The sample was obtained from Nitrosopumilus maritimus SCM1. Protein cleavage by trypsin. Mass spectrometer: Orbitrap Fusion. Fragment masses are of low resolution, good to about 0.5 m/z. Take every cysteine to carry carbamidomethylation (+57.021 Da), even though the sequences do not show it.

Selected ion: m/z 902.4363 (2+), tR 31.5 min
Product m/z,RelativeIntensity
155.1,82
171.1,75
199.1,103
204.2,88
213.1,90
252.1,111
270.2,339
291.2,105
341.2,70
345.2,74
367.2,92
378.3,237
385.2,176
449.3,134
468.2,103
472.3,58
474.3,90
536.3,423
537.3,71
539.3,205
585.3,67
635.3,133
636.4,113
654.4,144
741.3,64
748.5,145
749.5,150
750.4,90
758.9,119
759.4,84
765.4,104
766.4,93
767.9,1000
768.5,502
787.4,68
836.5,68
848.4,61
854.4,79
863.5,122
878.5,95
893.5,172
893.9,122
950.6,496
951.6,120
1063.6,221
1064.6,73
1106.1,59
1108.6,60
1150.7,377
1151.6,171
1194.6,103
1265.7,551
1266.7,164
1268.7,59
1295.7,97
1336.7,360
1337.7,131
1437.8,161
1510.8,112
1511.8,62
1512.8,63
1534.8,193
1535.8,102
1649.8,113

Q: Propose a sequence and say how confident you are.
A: GPDPTADSLSDLVSASSGK - 0.99

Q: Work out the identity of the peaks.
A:
- y2, 204.2
- y3, 291.2
- y4, 378.3
- y5, 449.3
- y6, 536.3
- y7, 635.3
- y8, 748.5
- y9, 863.5
- y10, 950.6
- y11, 1063.6
- y12, 1150.7
- y13, 1265.7
- y14, 1336.7
- y15, 1437.8
- y16, 1534.8
- y16(2+), 767.9
- y17, 1649.8
- b2, 155.1
- b3, 270.2
- b4, 367.2
- b5, 468.2
- b6, 539.3
- b7, 654.4
- b8, 741.3
- b9, 854.4
- b13, 1268.7
- y16-18(2+), 758.9
- b3-18, 252.1
- b9-18, 836.5
- prec-18(2+), 893.5
- y6 M+1, 537.3
- y10 M+1, 951.6
- y11 M+1, 1064.6
- y13 M+1, 1266.7
- y16 M+1, 1535.8

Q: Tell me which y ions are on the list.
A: y2, y3, y4, y5, y6, y7, y8, y9, y10, y11, y12, y13, y14, y15, y16 and y17.

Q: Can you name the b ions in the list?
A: b2, b3, b4, b5, b6, b7, b8, b9 and b13.

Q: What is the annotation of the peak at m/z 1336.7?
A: The peak at m/z 1336.7 belongs to y14, i.e. the last 14 residues (ADSLSDLVSASSGK), charge 1+.

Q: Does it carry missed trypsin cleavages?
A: Missed cleavages: none.